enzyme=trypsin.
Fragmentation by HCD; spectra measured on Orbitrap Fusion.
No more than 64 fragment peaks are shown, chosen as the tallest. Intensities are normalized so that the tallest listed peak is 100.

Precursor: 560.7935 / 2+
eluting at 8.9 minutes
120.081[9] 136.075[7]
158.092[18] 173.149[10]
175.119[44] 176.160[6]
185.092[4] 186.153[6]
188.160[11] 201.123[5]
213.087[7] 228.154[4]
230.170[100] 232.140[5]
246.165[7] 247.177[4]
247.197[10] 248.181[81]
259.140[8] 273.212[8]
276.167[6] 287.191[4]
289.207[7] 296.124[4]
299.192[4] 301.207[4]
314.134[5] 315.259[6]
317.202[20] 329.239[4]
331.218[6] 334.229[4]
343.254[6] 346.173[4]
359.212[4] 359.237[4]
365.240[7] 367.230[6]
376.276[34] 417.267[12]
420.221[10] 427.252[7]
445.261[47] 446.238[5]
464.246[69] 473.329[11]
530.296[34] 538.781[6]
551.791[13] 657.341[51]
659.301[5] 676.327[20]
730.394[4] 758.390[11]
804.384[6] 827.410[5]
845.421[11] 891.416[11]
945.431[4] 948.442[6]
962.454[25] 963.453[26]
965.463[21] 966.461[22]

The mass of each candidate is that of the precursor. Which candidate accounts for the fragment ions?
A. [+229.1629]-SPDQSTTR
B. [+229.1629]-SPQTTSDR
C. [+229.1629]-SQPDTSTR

C. b and y ion matches: 7 for A, 3 for B and 10 for C.

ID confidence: very strong
Assigned peaks:
y1-NH3 158.09
y1 175.12
cleaved tag 230.17
y2-NH3 259.14
y2 276.17
a1 289.21
internal PDT-H2O 296.12
internal PDT 314.13
b1 317.20
y3-NH3 346.17
a2 417.27
b2-H2O 427.25
b2 445.26
y4-H2O 446.24
y4 464.25
p-H2O 2+ 551.79
b4 657.34
y6-NH3 659.30
y6 676.33
a5 730.39
b5 758.39
y7 804.38
b6-H2O 827.41
b6 845.42